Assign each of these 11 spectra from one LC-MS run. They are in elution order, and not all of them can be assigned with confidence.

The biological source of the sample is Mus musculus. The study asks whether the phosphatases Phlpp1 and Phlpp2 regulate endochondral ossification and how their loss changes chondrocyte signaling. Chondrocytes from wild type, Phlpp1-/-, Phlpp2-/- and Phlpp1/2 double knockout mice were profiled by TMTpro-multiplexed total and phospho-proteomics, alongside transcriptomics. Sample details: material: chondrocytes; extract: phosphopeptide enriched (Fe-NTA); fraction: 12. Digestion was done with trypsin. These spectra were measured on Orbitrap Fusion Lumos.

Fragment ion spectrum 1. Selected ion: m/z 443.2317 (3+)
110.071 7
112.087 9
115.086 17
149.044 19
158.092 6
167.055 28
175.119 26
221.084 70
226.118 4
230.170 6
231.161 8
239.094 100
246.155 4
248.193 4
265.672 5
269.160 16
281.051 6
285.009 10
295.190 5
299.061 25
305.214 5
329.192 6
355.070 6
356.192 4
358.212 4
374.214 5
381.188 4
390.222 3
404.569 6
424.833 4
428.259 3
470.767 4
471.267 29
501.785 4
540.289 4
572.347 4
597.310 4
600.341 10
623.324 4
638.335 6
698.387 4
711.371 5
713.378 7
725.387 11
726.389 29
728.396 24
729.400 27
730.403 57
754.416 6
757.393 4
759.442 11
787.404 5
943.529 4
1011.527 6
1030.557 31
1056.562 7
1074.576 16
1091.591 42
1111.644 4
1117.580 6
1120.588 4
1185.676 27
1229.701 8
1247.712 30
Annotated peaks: 175.119: y1; 246.155: y2; 374.214: y3; 471.267: y4; 231.161: b1^2; 295.190: b2^2; 158.092: y1-17; 540.289: y5-98; 572.347: b2-17; 759.442: b4-98; 112.087: immonium R-17; 305.214: whole tag
Assignment: [TMTpro]-RQTS[Phospho]PQAR
Confidence: 0.85
Other contenders: anything else (0.15)
Calculated monoisotopic mass: 1326.6730 Da

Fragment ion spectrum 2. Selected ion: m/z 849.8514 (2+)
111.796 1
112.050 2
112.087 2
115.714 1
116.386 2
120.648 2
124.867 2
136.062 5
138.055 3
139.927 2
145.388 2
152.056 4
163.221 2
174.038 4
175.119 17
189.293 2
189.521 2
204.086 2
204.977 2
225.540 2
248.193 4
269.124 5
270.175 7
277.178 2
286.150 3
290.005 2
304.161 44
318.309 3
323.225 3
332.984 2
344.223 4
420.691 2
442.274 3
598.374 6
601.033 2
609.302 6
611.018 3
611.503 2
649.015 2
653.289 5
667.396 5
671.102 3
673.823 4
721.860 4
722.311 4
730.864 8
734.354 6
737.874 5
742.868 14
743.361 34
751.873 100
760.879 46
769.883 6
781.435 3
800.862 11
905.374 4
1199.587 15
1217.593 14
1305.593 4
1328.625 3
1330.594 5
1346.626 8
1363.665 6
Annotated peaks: 175.119: y1; 304.161: y2; 653.289: y5; 442.274: b1; 598.374: b2; 286.150: y2-18; 722.311: y6-98; 667.396: b3-98; 781.435: b4-98; 800.862: precursor-98^2; 112.087: immonium R-17
Assignment: [TMTpro]-HRS[Phospho]NS[Phospho]FSDER
Confidence: 0.95
Calculated monoisotopic mass: 1697.6885 Da

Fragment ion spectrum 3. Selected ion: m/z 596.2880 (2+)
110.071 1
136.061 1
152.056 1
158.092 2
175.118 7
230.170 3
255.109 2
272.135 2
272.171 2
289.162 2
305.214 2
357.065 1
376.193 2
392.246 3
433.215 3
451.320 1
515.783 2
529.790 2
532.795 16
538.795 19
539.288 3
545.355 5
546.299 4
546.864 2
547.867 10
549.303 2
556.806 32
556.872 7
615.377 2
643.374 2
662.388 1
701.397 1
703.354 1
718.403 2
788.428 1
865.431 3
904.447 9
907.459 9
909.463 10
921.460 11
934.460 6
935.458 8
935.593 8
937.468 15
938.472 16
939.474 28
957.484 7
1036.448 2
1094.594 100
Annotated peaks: 175.118: y1; 289.162: y2; 376.193: y3; 433.215: y4; 546.299: y5; 392.246: b1; 158.092: y1-17; 272.135: y2-17; 718.403: b5-98; 305.214: whole tag
Assignment: [TMTpro]-SS[Phospho]SLGSNR
Confidence: 0.45
Other contenders: [TMTpro]-SSS[Phospho]LGSNR (0.40); anything else (0.15)
The peaks do not settle the modification site.

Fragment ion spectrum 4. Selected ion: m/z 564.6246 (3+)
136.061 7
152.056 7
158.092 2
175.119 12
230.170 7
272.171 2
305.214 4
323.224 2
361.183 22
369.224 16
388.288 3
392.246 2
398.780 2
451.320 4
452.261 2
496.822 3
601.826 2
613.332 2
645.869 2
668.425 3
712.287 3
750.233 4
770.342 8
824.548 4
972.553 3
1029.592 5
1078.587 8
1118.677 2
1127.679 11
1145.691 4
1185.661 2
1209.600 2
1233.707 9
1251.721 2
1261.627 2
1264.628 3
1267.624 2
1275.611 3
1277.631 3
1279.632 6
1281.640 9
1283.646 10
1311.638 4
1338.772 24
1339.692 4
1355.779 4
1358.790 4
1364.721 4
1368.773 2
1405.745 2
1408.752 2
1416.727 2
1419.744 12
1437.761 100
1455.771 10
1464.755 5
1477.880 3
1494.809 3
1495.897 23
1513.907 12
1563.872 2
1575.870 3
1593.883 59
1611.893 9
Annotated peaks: 175.119: y1; 361.183: y3; 392.246: b1; 824.548: b2; 496.822: b4^2; 158.092: y1-17; 770.342: y8-98; 601.826: y9-98^2; 1118.677: b6-98; 1233.707: b7-98; 645.869: b8-98^2; 305.214: whole tag
Assignment: [TMTpro]-SK[TMTpro]PAGS[Phospho]DGER
Confidence: 0.90
Calculated monoisotopic mass: 1690.8537 Da

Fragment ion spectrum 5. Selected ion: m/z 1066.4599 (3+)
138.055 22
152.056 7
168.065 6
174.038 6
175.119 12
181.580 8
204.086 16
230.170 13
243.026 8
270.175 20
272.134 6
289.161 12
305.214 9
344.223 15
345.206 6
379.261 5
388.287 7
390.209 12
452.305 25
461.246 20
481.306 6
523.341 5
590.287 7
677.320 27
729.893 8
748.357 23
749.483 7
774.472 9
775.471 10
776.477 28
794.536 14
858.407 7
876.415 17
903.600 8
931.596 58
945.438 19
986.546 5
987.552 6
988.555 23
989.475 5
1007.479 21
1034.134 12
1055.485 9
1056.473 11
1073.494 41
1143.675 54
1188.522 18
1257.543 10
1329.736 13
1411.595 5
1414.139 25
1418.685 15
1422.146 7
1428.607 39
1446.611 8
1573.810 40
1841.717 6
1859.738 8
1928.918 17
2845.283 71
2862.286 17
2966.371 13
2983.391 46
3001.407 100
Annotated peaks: 175.119: y1; 289.161: y3; 390.209: y4; 461.246: y5; 590.287: y6; 677.320: y7; 748.357: y8; 876.415: y9; 794.536: b2; 931.596: b3; 1143.675: b5; 1329.736: b7; 729.893: b8^2; 1573.810: b9; 272.134: y3-17; 858.407: y9-18; 945.438: y10-98; 1073.494: y11-98; 1188.522: y12-98; 1928.918: b13-98; 903.600: a3; 305.214: whole tag
Assignment: [TMTpro]-GK[TMTpro]HPDGEEDGNS[Phospho]DQS[Phospho]QASEATGGR
Confidence: 0.99
Calculated monoisotopic mass: 3196.3593 Da

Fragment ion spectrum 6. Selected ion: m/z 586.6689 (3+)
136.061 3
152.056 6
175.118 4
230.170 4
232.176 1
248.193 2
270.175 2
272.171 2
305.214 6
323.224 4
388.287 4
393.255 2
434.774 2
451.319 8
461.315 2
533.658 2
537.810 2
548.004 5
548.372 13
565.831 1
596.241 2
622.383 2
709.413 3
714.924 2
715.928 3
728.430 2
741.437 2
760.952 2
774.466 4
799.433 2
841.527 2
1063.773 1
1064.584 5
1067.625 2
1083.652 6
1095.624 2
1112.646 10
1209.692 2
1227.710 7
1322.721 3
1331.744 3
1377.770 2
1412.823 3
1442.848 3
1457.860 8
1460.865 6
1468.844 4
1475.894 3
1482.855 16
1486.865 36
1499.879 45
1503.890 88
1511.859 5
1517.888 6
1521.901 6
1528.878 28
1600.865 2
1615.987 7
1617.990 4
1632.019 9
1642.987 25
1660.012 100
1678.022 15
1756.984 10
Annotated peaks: 451.319: y1; 548.372: y2; 774.466: y4; 461.315: b1; 393.255: b4-98^2; 1112.646: b7-98; 1209.692: b8-98; 305.214: whole tag
Assignment: [TMTpro]-RVS[Phospho]RTPEPK[TMTpro]
Confidence: 0.75
Other contenders: [TMTpro]-RVSRT[Phospho]PEPK[TMTpro] (0.15)
The peaks do not settle the modification site.

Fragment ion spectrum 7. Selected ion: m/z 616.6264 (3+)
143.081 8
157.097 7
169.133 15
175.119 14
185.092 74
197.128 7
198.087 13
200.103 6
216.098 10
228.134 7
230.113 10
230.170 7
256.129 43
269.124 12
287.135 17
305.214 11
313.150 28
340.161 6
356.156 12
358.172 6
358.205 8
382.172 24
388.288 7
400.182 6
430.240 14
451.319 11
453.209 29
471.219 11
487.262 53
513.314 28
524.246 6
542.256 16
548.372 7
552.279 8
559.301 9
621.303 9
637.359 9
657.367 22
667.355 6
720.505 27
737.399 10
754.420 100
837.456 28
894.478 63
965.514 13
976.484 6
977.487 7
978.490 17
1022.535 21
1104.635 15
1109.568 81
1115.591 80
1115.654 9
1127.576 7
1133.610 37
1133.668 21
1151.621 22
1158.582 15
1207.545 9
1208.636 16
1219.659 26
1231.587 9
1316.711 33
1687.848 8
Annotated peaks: 175.119: y1; 430.240: y4; 487.262: y5; 657.367: y7; 754.420: y8; 1207.545: y13; 185.092: b2; 256.129: b3; 313.150: b4; 400.182: b5; 471.219: b6; 542.256: b7; 737.399: y8-17; 837.456: y9-98; 894.478: y10-98; 965.514: y11-98; 1022.535: y12-98; 1109.568: y13-98; 1208.636: y14-98; 382.172: b5-18; 453.209: b6-18; 524.246: b7-18; 157.097: a2; 228.134: a3; 143.081: internal AA; 169.133: internal PV-28; 197.128: internal PV; 198.087: internal AGS-18; 200.103: internal AAG; 216.098: internal AGS; 230.113: internal SAA; 287.135: internal AAGS
Assignment: [Acetyl]-AAAGSAAVSGAGT[Phospho]PVAGPTGR
Confidence: 0.99
Calculated monoisotopic mass: 1846.8575 Da

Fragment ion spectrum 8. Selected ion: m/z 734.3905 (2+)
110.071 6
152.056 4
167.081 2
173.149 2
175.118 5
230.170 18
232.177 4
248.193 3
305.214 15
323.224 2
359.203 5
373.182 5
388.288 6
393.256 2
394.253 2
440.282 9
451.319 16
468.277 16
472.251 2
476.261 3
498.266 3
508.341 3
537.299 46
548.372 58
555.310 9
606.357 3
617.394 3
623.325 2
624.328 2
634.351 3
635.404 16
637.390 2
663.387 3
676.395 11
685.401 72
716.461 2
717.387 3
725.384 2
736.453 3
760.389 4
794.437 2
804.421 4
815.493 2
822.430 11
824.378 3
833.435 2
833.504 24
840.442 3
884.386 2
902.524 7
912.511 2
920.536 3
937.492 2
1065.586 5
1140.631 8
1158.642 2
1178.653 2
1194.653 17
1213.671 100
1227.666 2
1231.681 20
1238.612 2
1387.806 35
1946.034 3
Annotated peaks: 451.319: y1; 548.372: y2; 635.404: y3; 736.453: y4; 833.504: y5; 468.277: b1; 617.394: y3-18; 815.493: y5-18; 902.524: y6-98; 537.299: b2-98; 634.351: b3-98; 822.430: b5-98; 440.282: a1; 685.401: precursor-98^2; 725.384: precursor-18^2; 305.214: whole tag
Assignment: [TMTpro]-YS[Phospho]PTSPK[TMTpro]
Confidence: 0.99
Calculated monoisotopic mass: 1466.7667 Da

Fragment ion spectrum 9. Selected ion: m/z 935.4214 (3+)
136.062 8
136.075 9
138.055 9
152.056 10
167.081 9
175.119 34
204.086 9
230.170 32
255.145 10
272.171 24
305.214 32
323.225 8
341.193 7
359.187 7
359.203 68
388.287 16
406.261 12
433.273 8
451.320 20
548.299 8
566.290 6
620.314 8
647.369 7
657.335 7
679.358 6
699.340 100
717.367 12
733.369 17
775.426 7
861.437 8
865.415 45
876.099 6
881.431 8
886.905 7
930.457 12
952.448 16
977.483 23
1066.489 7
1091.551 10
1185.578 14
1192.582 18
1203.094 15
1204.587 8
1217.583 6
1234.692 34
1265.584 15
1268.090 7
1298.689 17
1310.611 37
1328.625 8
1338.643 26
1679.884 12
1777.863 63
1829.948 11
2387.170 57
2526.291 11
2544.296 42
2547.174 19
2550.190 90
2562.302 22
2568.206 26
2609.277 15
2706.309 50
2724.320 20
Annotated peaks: 175.119: y1; 272.171: y2; 359.203: y3; 699.340: y6; 406.261: b1; 255.145: y2-17; 341.193: y3-18; 865.415: y8-98; 952.448: y9-98; 1066.489: y10-98; 1310.611: y12-98; 733.369: b4-64; 1298.689: b6-98; 1777.863: b10-64; 305.214: whole tag
Assignment: [TMTpro]-TEM[Oxidation]DK[TMTpro]S[Phospho]PFNSPS[Phospho]PQDSPR
Confidence: 0.95
Calculated monoisotopic mass: 2803.2422 Da

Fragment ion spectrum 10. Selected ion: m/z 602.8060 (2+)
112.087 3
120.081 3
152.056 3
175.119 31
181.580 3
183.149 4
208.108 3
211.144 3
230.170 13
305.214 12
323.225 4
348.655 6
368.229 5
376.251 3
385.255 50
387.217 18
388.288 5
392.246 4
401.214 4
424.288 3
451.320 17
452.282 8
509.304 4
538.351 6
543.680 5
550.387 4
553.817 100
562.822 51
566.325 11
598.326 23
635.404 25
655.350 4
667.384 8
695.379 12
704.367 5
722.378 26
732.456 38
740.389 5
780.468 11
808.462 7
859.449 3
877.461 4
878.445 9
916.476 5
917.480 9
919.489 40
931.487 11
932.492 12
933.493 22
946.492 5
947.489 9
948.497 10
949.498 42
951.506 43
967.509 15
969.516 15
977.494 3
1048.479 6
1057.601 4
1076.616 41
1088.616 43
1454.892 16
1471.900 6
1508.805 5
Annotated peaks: 175.119: y1; 385.255: y3; 348.655: y6^2; 452.282: b1; 509.304: b2; 566.325: b3; 368.229: y3-17; 598.326: y6-98; 655.350: y7-98; 722.378: b5-98; 424.288: a1; 553.817: precursor-98^2; 112.087: immonium R-17; 120.081: immonium F; 305.214: whole tag
Assignment: [TMTpro]-FGGSS[Phospho]PLR
Confidence: 0.90
Other contenders: [TMTpro]-FGGS[Phospho]SPLR (0.05)
The peaks do not settle the modification site.
Calculated monoisotopic mass: 1203.5974 Da

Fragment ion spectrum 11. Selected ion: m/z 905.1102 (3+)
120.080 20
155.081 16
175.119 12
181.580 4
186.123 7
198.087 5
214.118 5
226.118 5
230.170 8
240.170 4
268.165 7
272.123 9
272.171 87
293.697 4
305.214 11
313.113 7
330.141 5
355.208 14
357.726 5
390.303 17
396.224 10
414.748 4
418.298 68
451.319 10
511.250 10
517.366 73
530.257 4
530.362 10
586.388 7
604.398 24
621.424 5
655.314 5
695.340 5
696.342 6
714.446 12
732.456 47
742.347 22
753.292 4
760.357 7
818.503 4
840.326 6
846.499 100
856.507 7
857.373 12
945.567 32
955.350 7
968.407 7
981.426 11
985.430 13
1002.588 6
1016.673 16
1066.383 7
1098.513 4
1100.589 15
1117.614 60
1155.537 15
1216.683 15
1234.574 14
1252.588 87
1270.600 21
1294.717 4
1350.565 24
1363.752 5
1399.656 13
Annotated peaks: 175.119: y1; 272.171: y2; 753.292: y6; 840.326: y7; 955.350: y8; 1350.565: y12; 418.298: b1; 517.366: b2; 604.398: b3; 732.456: b4; 846.499: b5; 945.567: b6; 1002.588: b7; 1117.614: b8; 1216.683: b9; 1363.752: b10; 355.208: y3-98; 655.314: y6-98; 742.347: y7-98; 857.373: y8-98; 985.430: y9-98; 1066.383: y9-17; 1098.513: y10-98; 1155.537: y11-98; 1252.588: y12-98; 1399.656: y13-98; 586.388: b3-18; 714.446: b4-18; 1100.589: b8-17; 390.303: a1; 818.503: a5; 155.081: internal PG; 186.123: internal NV-28; 214.118: internal NV; 268.165: internal PGI; 272.123: internal VGD; 330.141: internal SQN; 396.224: internal PGIQ; 511.250: internal PGIQD; 120.080: immonium F; 305.214: whole tag
Assignment: [TMTpro]-IVSQNVGDVFPGIQDSGQDT[Phospho]PR
Confidence: 0.99
Calculated monoisotopic mass: 2712.3081 Da